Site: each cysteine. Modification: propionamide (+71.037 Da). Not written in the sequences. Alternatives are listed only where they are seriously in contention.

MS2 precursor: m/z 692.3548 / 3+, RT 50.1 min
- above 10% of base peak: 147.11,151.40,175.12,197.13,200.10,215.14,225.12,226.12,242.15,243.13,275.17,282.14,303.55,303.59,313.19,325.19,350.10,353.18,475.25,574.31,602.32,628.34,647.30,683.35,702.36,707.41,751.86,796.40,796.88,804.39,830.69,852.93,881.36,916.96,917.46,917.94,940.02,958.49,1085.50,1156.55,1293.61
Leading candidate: EIGAIAQVHAEN[-17.0265]GDLVAEGAK
Confidence: 70%
Other possibilities: other, 30%
Neutral mass: 2074.043 Da
Ion assignments: 215.14 = a2 | 796.40 = y16^2 | 917.46 = y19^2 iso1 | 353.18 = b4-18 | 1156.55 = y12 | 916.96 = y19^2 | 282.14 = b3-18 | 647.30 = y13^2 | 1293.61 = y13 | 275.17 = y3 | 852.93 = y17^2 | 242.15 = int. IGA | 243.13 = b2 | 147.11 = y1 | 225.12 = b2-18 | 475.25 = y5 | 1085.50 = y11 | 313.19 = int. IAQ | 574.31 = y6 | 751.86 = y15-18^2 | 200.10 = int. AQ

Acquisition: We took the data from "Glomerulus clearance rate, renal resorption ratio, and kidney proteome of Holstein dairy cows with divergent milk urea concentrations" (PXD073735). Organism(s): Bos taurus. Experimental condition: strain: German Holstein; material: kidney cortex and medulla; medium: total mixed ration, 15% crude protein. Proteins were cut into peptides with trypsin. Instrument = Q Exactive HF.